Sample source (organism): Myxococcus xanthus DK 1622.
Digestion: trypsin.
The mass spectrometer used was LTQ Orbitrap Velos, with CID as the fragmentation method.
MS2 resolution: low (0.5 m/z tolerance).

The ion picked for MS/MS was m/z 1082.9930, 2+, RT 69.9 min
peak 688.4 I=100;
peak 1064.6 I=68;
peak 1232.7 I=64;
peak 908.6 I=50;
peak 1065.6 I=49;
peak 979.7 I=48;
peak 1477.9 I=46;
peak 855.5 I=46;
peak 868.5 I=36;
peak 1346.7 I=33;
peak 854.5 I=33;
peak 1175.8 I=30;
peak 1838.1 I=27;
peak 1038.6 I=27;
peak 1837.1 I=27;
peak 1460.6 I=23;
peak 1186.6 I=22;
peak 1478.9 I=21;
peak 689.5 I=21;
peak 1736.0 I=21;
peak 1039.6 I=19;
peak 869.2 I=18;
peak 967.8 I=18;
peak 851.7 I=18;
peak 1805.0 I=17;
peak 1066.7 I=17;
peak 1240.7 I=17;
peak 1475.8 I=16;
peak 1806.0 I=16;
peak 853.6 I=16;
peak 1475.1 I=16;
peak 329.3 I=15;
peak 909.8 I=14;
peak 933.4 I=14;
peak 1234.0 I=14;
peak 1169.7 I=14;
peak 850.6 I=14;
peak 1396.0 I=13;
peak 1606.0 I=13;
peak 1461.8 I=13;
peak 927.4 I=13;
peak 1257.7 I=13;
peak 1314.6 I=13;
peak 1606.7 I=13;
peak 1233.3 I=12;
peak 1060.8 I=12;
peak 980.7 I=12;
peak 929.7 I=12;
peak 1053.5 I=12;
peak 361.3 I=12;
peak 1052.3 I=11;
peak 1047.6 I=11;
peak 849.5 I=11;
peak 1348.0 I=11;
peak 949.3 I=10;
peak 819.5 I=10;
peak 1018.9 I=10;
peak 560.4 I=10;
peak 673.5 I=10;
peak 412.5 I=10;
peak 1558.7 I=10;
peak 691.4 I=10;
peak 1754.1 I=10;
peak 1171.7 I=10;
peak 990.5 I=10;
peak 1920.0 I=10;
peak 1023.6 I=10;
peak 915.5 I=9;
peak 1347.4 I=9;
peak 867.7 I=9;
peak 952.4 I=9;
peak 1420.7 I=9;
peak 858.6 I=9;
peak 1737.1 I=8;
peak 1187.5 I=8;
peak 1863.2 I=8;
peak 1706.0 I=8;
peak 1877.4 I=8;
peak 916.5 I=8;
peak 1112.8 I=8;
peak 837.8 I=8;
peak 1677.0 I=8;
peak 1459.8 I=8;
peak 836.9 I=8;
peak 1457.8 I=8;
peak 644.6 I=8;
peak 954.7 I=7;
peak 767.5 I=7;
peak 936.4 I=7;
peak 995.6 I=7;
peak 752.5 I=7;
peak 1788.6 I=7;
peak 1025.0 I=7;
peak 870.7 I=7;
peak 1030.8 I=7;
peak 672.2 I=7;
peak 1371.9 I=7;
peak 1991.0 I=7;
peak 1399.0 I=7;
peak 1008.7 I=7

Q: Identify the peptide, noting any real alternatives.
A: AGC(cam)AEAMQNGPVAGYPMVDVK 99%

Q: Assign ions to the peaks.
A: 361.3 y3 | 688.4 y6 | 851.7 y7 | 908.6 y8 | 979.7 y9 | 1175.8 y11 | 1232.7 y12 | 1346.7 y13 | 1475.1 y14 | 1606.0 y15 | 1677.0 y16 | 1047.6 y20++ | 560.4 b6 | 691.4 b7 | 819.5 b8 | 933.4 b9 | 990.5 b10 | 1186.6 b12 | 1257.7 b13 | 1314.6 b14 | 1477.9 b15 | 1706.0 b17 | 1805.0 b18 | 1920.0 b19 | 1457.8 y14-NH3 | 915.5 b9-H2O | 1169.7 b12-NH3 | 1240.7 b13-NH3 | 1459.8 b15-H2O | 1460.6 b15-NH3 | 1991.0 a20 | 689.5 y6 isotope | 980.7 y9 isotope | 1187.5 b12 isotope | 1461.8 b15-NH3 isotope | 1478.9 b15 isotope

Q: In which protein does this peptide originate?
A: Elongation factor G 2 (fusA2, Q1D777), residues 548 to 568.